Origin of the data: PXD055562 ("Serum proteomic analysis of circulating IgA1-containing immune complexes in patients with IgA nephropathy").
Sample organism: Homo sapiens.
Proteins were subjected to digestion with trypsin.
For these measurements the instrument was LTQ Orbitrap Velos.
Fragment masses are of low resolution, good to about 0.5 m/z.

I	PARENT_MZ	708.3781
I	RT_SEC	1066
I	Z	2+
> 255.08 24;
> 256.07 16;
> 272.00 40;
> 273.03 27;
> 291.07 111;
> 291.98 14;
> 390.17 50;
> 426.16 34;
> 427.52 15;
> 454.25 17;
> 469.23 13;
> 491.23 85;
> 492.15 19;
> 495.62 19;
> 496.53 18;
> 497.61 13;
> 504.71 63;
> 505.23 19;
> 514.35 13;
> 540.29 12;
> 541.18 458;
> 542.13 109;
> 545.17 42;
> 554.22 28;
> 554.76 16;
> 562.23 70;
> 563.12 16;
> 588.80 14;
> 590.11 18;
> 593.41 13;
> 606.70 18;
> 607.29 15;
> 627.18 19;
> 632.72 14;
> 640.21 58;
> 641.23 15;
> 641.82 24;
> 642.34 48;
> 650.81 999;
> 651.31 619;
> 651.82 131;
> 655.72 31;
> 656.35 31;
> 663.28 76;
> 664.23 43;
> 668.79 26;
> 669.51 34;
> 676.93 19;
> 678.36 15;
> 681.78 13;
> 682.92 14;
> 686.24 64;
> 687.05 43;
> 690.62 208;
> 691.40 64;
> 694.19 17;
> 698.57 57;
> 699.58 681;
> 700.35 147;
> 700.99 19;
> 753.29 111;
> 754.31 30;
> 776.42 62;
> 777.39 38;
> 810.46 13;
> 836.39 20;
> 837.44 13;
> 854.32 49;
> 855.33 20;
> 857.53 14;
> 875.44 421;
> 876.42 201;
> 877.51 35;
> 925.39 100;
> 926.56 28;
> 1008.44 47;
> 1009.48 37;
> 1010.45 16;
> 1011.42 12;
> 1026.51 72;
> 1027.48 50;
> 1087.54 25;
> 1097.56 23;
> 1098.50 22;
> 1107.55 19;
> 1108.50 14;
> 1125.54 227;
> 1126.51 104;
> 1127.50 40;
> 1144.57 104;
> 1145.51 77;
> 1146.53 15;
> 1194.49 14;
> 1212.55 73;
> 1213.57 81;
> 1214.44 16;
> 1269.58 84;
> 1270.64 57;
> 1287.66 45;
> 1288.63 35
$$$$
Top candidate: DRGPDVLTATVSGK
Conf.: 0.99
Close rivals: none
Modifications: none
Elemental formula: C59H102N18O22
Bonds covered: 13 of 13
Precursor neutral mass: 1414.742 Da
Termini: one end was not made by the enzyme
Assignments: y3 at 291.07, y4 at 390.17, y5 at 491.23, y6 at 562.23, y7 at 663.28, y8 at 776.42, y9 at 875.44, y11 at 1087.54, y12 at 1144.57, y13(2+) at 650.81, b2 at 272.00, b4 at 426.16, b5 at 541.18, b6 at 640.21, b7 at 753.29, b8 at 854.32, b9 at 925.39, b10 at 1026.51, b11 at 1125.54, b12 at 1212.55, b13 at 1269.58, y6-17 at 545.17, b2-17 at 255.08, b10-18 at 1008.44, a11 at 1097.56, precursor-18(2+) at 699.58, y5 13C at 492.15, b5 13C at 542.13, y6 13C at 563.12, b6 13C at 641.23, y7 13C at 664.23, b7 13C at 754.31, y8 13C at 777.39, b8 13C at 855.33, y9 13C at 876.42, b9 13C at 926.56, b10 13C at 1027.48, y12 13C at 1145.51, b13 13C at 1270.64